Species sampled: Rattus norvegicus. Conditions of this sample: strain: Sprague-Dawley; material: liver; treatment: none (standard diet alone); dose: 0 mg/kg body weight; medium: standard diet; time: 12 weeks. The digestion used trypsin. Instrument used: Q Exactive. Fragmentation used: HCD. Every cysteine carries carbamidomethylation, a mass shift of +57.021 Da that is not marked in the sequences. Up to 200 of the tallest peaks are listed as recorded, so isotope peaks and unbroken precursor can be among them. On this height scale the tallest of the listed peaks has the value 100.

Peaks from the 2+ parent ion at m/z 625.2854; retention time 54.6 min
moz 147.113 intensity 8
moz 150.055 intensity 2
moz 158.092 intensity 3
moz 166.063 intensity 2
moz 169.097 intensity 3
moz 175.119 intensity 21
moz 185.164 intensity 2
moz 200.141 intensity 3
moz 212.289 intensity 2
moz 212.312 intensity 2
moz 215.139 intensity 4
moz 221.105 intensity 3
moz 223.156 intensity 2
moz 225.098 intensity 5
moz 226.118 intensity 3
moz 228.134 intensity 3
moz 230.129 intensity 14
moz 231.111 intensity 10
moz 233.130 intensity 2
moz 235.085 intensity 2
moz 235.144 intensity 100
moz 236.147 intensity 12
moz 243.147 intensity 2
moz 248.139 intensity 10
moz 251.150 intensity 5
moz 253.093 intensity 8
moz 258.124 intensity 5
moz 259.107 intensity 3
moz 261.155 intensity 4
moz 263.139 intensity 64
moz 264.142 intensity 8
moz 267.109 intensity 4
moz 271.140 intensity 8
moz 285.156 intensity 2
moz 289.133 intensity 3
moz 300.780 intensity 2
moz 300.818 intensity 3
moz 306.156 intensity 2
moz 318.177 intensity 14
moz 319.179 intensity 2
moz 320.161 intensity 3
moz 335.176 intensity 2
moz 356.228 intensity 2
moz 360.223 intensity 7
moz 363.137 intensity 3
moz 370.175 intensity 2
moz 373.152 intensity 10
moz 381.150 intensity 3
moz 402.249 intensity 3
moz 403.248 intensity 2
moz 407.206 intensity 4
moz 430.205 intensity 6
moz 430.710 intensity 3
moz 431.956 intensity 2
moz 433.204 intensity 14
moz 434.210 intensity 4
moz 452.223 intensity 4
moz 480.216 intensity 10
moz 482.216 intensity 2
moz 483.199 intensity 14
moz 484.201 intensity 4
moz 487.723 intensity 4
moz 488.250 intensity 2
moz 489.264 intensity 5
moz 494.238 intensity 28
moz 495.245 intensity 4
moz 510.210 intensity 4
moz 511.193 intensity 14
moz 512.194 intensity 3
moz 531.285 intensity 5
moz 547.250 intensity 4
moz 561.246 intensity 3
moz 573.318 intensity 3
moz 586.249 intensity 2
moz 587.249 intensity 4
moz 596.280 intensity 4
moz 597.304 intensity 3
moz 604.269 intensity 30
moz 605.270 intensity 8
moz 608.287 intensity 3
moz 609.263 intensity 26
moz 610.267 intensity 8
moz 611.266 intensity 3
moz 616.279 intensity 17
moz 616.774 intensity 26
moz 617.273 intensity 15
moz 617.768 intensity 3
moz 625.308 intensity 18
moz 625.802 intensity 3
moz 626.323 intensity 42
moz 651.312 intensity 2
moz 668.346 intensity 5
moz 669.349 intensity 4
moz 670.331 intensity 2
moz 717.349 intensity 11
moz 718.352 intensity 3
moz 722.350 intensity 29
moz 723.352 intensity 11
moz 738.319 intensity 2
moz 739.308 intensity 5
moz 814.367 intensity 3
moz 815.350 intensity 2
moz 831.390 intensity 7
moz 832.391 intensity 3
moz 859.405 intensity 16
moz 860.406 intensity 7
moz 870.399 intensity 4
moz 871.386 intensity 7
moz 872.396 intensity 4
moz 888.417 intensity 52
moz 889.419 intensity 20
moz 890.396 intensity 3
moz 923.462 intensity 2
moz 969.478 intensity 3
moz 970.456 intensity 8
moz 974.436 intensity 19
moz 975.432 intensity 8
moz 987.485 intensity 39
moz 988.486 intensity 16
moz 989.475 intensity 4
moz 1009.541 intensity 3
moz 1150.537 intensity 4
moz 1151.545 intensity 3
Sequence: QFDHLDSTMR, 0.99
Modified residues: none
Elemental formula: C52H80N16O18S
Matched intensity: 30%
Bond coverage: 9 of 9
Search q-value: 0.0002
From protein: Formimidoyltransferase-cyclodeaminase (Ftcd, O88618)
Marked peaks: 175.119 (y1) | 306.156 (y2) | 407.206 (y3) | 494.238 (y4) | 609.263 (y5) | 722.350 (y6) | 859.405 (y7) | 430.205 (y7^2+) | 974.436 (y8) | 487.723 (y8^2+) | 561.246 (y9^2+) | 158.092 (y1-NH3) | 289.133 (y2-NH3) | 258.124 (b2-H2O) | 259.107 (b2-NH3) | 373.152 (b3-H2O) | 510.210 (b4-H2O) | 511.193 (b4-NH3) | 738.319 (b6-H2O) | 739.308 (b6-NH3) | 248.139 (a2) | 616.279 (parent-H2O^2+) | 616.774 (parent-NH3^2+) | 430.710 (y7^2+ M+1) | 495.245 (y4 M+1) | 512.194 (b4-NH3 M+1) | 610.267 (y5 M+1) | 611.266 (y5 M+2) | 617.273 (parent-NH3^2+ M+1) | 723.352 (y6 M+1) | 860.406 (y7 M+1) | 975.432 (y8 M+1)